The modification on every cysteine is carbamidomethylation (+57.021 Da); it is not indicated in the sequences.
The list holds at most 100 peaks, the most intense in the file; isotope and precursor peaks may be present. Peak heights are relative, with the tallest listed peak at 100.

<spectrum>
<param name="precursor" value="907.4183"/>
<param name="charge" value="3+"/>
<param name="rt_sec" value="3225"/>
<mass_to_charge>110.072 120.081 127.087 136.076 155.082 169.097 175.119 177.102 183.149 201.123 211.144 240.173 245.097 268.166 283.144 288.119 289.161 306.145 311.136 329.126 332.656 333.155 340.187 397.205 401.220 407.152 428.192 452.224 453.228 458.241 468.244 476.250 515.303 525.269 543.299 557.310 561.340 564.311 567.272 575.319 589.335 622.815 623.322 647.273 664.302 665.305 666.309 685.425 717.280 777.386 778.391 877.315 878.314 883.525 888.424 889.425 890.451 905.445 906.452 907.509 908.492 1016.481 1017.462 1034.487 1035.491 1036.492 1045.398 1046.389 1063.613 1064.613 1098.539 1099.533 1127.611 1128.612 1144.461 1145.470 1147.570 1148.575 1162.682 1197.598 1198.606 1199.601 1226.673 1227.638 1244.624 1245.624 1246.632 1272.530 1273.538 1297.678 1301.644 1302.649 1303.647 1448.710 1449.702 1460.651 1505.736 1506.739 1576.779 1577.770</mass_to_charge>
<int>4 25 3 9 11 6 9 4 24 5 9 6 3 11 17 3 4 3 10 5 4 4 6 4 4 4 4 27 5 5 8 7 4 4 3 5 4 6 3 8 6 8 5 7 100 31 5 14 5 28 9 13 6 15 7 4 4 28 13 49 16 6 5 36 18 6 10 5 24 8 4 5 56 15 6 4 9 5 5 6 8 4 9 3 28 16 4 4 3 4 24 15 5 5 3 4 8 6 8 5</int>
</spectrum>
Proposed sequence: YFYDQCPAVAGFGPIEQLPDYNR
Estimated probability: 0.99
Monoisotopic mass: 2719.2377 Da
Matched intensity: 67%
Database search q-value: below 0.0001
From protein: Cytochrome b-c1 complex subunit 1, mitochondrial (UQCRC1, P31800)
Species: Bos taurus
Order taken from the database: Y1-F2, Y3-Q5, P7-A8, P19-D20
Identified fragments: 120.081 -> imm(F), 127.087 -> int. GP-CO, 136.076 -> imm(Y), 155.082 -> int. GP, 169.097 -> int. PA, 175.119 -> y(1), 183.149 -> int. PI-CO, 211.144 -> int. PI, 268.166 -> int. PAV, 283.144 -> a(2), 289.161 -> y(2), 311.136 -> b(2), 329.126 -> int. CPA, 332.656 -> y(5)++, 333.155 -> int. AGFG, 340.187 -> int. PIE, 397.205 -> int. GPIE, 407.152 -> int. YDQ, 428.192 -> int. CPAV, 452.224 -> y(3), 453.228 -> y(3) iso1, 468.244 -> int. PIEQ, 622.815 -> y(10)++, 623.322 -> y(10)++ iso1, 647.273 -> y(5)-NH3, 664.302 -> y(5), 665.305 -> y(5) iso1, 666.309 -> y(5) iso2, 717.280 -> b(5), 777.386 -> y(6), 778.391 -> y(6) iso1, 877.315 -> b(6), 878.314 -> b(6) iso1, 888.424 -> y(7)-NH3, 889.425 -> y(7)-NH3 iso1, 905.445 -> y(7), 906.452 -> y(7) iso1, 1016.481 -> y(8)-H2O, 1017.462 -> y(8)-NH3, 1034.487 -> y(8), 1035.491 -> y(8) iso1, 1036.492 -> y(8) iso2, 1045.398 -> b(8), 1147.570 -> y(9), 1148.575 -> y(9) iso1, 1244.624 -> y(10), 1245.624 -> y(10) iso1, 1246.632 -> y(10) iso2, 1272.530 -> b(11), 1273.538 -> b(11) iso1, 1301.644 -> y(11), 1302.649 -> y(11) iso1, 1303.647 -> y(11) iso2, 1448.710 -> y(12), 1449.702 -> y(12) iso1, 1505.736 -> y(13), 1506.739 -> y(13) iso1, 1576.779 -> y(14), 1577.770 -> y(14) iso1

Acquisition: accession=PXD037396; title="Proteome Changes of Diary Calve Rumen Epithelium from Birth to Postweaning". Organism of origin: Bos taurus. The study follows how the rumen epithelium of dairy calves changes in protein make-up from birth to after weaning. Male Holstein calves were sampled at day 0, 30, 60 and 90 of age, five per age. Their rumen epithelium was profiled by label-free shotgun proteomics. Sample details: strain: Holstein; material: rumen epithelium. Enzymatic digestion was performed using trypsin. How were the spectra acquired? On Q Exactive HF, using HCD.